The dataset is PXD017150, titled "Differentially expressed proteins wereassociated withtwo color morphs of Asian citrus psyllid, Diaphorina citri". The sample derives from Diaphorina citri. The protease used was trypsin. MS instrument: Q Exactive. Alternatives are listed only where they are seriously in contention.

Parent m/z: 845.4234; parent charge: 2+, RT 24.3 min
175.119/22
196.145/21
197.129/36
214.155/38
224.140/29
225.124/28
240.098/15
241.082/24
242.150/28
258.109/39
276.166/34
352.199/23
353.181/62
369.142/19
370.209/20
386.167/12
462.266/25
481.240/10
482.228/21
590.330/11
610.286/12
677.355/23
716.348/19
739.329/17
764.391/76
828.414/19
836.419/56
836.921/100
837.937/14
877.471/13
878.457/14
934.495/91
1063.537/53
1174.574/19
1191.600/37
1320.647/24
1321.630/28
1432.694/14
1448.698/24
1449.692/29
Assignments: 175.119 -> y1, 276.166 -> y2, 462.266 -> y4, 590.330 -> y5, 677.355 -> y6, 764.391 -> y7, 877.471 -> y8, 934.495 -> y9, 1063.537 -> y10, 1191.600 -> y11, 1320.647 -> y12, 1448.698 -> y13, 242.150 -> b2, 370.209 -> b3, 1174.574 -> y11-NH3, 716.348 -> y13-NH3^2, 224.140 -> b2-H2O, 225.124 -> b2-NH3, 352.199 -> b3-H2O, 353.181 -> b3-NH3, 481.240 -> b4-H2O, 482.228 -> b4-NH3, 610.286 -> b5-NH3, 739.329 -> b6-NH3, 214.155 -> a2, 836.419 -> parent-H2O^2, 836.921 -> parent-NH3^2, 240.098 -> int QE-H2O, 258.109 -> int QE, 386.167 -> int QEQ, 1449.692 -> y13 M+1
Peptide: QLQEQEGLSSQSVTR (0.99)
Error: -0.4 ppm; Explained intensity: 84%; Bonds covered: 12 of 14; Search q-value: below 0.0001; Protein match: Paramyosin, long form (LOC103508718, A0A3Q0IRX6); Location: 1281-1295; Order not fixed by the main ion series: Q1-L2, S12-V13